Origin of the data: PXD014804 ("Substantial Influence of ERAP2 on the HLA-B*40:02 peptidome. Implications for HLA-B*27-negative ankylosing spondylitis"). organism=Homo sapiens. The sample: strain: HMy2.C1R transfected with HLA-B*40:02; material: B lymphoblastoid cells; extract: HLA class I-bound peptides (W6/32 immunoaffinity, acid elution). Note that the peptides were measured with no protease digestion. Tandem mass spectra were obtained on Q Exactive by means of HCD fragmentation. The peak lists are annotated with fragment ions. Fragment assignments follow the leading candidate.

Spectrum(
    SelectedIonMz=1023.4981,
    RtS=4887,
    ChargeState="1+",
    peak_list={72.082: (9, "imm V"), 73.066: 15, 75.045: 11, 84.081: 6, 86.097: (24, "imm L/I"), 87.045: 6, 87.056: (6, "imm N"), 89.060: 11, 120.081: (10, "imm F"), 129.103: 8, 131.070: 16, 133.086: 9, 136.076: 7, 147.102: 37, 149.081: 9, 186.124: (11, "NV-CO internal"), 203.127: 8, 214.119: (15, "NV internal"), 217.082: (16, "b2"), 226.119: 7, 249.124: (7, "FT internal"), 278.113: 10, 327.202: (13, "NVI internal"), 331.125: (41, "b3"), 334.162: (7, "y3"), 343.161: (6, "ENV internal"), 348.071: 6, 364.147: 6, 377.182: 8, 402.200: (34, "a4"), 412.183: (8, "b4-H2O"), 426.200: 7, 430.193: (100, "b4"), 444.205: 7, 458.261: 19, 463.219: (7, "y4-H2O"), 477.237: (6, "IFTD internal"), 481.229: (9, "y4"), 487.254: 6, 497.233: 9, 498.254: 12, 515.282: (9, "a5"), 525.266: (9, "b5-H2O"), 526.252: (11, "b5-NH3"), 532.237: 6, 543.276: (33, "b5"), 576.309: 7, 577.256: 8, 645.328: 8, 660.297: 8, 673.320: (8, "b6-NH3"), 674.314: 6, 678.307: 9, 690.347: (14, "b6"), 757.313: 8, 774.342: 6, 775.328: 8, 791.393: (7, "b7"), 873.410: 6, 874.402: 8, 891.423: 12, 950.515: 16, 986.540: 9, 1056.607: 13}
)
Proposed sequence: SENVIFTDV, secure, 99%
Mods: none
Error: -1.2 ppm
Bond coverage: 6 of 8
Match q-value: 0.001
Taxon: Homo sapiens
Order taken from the database: S1-E2, D8-V9